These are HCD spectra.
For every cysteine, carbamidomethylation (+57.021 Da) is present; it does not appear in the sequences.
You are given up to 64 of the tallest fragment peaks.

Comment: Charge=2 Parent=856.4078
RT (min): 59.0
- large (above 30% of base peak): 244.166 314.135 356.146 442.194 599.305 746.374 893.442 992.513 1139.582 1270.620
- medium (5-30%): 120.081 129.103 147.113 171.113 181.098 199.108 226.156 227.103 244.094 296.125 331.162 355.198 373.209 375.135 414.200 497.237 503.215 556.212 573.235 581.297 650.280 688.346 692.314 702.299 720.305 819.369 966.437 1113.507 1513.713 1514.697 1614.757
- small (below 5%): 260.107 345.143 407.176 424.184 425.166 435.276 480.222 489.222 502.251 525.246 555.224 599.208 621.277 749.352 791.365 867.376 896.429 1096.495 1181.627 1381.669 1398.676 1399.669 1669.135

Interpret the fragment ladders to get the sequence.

The precursor is at m/z 856.4078, its charge is 2+, and its neutral mass is 1710.801 Da.

Reading from the C-terminal end, the y series starts at water plus a proton (19.018):
y1 147.113: +128.095 = K
y2 244.166: +97.053 = P
y3 373.209: +129.043 = E
y4 502.251: +129.042 = E
y5 599.305: +97.054 = P
y6 746.374: +147.069 = F
y7 893.442: +147.068 = F
y8 992.513: +99.071 = V
y9 1139.582: +147.069 = F
y10 1270.620: +131.038 = M
y11 1398.676: +128.056 = Q
y12 1513.713: +115.037 = D
y13 1614.757: +101.044 = T
Taking the last y ion from MH+ leaves 97.05 = P

The b-ion series, read from the N-terminus, with a start of 1.007 (one proton):
b2 199.108: +198.101 = a gap that could be P + T
b3 314.135: +115.027 = D
b4 442.194: +128.059 = Q
b5 573.235: +131.041 = M
b6 720.305: +147.070 = F
b7 819.369: +99.064 = V
b8 966.437: +147.068 = F
b9 1113.507: +147.070 = F

Answer: the peptide is PTDQMFVFFPEEPK, with calculated mass 1710.796 Da.

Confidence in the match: confident, 99%
Matched peaks:
120.081,imm. F
129.103,y(1)-H2O
147.113,y(1)
171.113,a(2)
181.098,b(2)-H2O
199.108,b(2)
226.156,y(2)-H2O
227.103,internal PE
244.094,internal DQ
244.166,y(2)
260.107,internal QM
296.125,b(3)-H2O
314.135,b(3)
345.143,internal TDQ
355.198,y(3)-H2O
356.146,internal PEE
373.209,y(3)
375.135,internal DQM
407.176,internal QMF
414.200,a(4)
424.184,b(4)-H2O
425.166,b(4)-NH3
442.194,b(4)
502.251,y(4)
503.215,internal FPEE
555.224,b(5)-H2O
556.212,b(5)-NH3
573.235,b(5)
581.297,y(5)-H2O
599.305,y(5)
702.299,b(6)-H2O
720.305,b(6)
746.374,y(6)
819.369,b(7)
893.442,y(7)
966.437,b(8)
992.513,y(8)
1113.507,b(9)
1139.582,y(9)
1270.620,y(10)
1398.676,y(11)
1399.669,y(11) 13C
1513.713,y(12)
1614.757,y(13)